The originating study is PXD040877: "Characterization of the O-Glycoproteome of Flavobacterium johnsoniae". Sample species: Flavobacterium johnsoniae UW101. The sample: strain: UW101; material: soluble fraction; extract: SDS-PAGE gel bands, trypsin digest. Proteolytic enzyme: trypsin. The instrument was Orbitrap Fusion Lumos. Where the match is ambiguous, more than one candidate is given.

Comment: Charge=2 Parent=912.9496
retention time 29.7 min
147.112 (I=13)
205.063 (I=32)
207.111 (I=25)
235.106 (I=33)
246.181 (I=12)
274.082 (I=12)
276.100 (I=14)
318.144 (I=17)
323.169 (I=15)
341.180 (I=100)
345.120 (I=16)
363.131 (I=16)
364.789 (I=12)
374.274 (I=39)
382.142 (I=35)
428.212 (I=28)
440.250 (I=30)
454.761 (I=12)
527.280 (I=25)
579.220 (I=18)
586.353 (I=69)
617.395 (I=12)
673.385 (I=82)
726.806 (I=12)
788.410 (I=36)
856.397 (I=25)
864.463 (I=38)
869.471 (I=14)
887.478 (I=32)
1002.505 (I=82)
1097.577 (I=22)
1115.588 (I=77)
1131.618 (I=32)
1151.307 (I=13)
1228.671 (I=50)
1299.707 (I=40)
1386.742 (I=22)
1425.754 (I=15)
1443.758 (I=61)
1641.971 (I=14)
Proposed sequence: YAM(+15.99)GSALLDVDSPDKVK
Probability correct: 0.99
Alternative assignments: none
Modified residues: oxidation on M3
Elemental formula: C79H129N19O28S
Precursor error: -7.0 ppm
Intensity explained: 81%
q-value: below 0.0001
Taxon: Flavobacterium johnsoniae
Precursor neutral mass: 1823.885 Da
Order not shown by the fragments: Y1-A2, P13-D14
Peak identities:
| m/z | ion |
|---|---|
| 147.112 | y1+ |
| 246.181 | y2+ |
| 374.274 | y3+ |
| 586.353 | y5+ |
| 673.385 | y6+ |
| 788.410 | y7+ |
| 887.478 | y8+ |
| 1002.505 | y9+ |
| 1115.588 | y10+ |
| 1228.671 | y11+ |
| 1299.707 | y12+ |
| 1386.742 | y13+ |
| 1443.758 | y14+ |
| 235.106 | b2+ |
| 382.142 | b3+ |
| 869.471 | y8-H2O+ |
| 1097.577 | y10-H2O+ |
| 1425.754 | y14-H2O+ |
| 318.144 | b3-CH4SO+ |
| 579.220 | b6-H2O+ |
| 207.111 | a2+ |
| 205.063 | M(+15.99)G internal |
| 276.100 | AM(+15.99)G internal |
| 341.180 | PDK internal |
| 363.131 | AM(+15.99)GS internal |
| 428.212 | SPDK internal |
| 440.250 | PDKV internal |